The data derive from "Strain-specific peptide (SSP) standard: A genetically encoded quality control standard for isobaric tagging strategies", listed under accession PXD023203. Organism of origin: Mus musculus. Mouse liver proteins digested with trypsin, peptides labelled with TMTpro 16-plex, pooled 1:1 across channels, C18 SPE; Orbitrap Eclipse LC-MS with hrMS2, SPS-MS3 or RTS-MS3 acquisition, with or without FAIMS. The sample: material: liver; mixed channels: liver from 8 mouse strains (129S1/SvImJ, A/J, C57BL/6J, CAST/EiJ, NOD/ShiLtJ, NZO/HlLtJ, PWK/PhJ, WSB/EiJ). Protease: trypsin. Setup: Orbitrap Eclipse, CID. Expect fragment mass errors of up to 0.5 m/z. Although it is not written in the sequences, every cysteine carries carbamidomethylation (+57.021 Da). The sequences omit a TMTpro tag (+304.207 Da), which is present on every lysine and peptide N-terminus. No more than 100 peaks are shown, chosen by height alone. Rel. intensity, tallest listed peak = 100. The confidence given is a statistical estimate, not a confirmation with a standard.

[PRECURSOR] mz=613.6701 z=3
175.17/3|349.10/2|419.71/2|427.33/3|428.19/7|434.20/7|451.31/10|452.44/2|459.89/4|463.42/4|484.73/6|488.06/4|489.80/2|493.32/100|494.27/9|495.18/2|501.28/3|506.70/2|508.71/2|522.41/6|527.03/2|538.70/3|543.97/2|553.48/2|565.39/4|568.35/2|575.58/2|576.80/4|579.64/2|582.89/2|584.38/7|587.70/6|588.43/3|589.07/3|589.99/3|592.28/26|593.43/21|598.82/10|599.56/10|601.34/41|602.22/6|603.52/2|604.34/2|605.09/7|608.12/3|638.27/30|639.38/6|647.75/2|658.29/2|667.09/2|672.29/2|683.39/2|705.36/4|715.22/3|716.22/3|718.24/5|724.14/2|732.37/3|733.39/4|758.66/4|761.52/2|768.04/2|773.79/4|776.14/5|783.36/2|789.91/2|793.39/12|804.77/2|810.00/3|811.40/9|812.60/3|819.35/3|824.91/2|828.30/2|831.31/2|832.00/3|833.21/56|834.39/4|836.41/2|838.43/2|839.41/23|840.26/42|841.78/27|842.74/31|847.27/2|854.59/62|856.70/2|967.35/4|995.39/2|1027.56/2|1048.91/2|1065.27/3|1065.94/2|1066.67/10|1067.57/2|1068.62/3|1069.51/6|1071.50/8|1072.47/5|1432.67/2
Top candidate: AFDTDIHAVRPHR
Estimated confidence: 0.95
Competing matches: nothing close
Mods: only the fixed ones; Calculated monoisotopic mass: 1837.9872 Da; Explained intensity: 42%; Backbone bonds with an ion: 6 of 12; Protein: Histidine ammonia-lyase (Hal, P35492); Location: 347-359; Taxon: Mus musculus; Neutral mass: 1837.988 Da
Identified fragments: 175.17 [y1 +R] | 565.39 [y4 +RPH] | 493.32 [y8(2+)] | 601.34 [y10(2+) +TD] | 732.37 [y12(2+) +FD] | 638.27 [b3 +AFD] | 854.59 [b5 +TD] | 588.43 [b8(2+) +IHA] | 833.21 [b12(2+)] | 592.28 [y10-18(2+)] | 639.38 [b3 isotope]